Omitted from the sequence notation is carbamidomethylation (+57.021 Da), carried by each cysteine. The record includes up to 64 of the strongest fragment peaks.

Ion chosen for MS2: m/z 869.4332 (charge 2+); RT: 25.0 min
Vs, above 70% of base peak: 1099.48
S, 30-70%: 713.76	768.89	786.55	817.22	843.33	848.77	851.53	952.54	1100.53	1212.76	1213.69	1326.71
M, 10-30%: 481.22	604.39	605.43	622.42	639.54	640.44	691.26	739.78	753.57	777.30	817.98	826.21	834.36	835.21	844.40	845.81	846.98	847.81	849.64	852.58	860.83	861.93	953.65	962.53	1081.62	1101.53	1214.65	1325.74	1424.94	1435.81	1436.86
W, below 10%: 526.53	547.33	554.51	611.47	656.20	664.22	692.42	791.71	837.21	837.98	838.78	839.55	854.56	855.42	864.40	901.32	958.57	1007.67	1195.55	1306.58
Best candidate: GQQVLLFTCSGDEKR
ID confidence: 0.99
Next best: none found
PTMs: only the fixed ones
Molecular formula: C73H120N22O25S
Theoretical neutral mass: 1736.8516 Da
Matched intensity: 52%
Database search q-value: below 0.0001
Order taken from the database: G1-Q3, K14-R15
Peak identities: 526.53 = b5, 547.33 = y4, 604.39 = y5, 611.47 = a6, 622.42 = b6-NH3, 639.54 = b6, 691.26 = y6, 692.42 = y6 isotope, 786.55 = b7, 834.36 = y7-NH3, 851.53 = y7, 852.58 = y7 isotope, 860.83 = precursor-H2O++, 952.54 = y8, 953.65 = y8 isotope, 1081.62 = y9-H2O, 1099.48 = y9, 1100.53 = y9 isotope, 1195.55 = y10-NH3, 1212.76 = y10, 1213.69 = y10 isotope, 1306.58 = b12, 1325.74 = y11, 1424.94 = y12, 1435.81 = b13, 1436.86 = b13 isotope

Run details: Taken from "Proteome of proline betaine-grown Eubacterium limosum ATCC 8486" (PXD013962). Sampled organism(s): Eubacterium limosum. Recorded for this sample: strain: ATCC 8486; material: cells; medium: defined medium with 50 mM proline betaine; treatment: growth substrate proline betaine. The digest was prepared with trypsin. Spectra were acquired on Orbitrap Fusion. Fragment masses are of low resolution, good to about 0.5 m/z.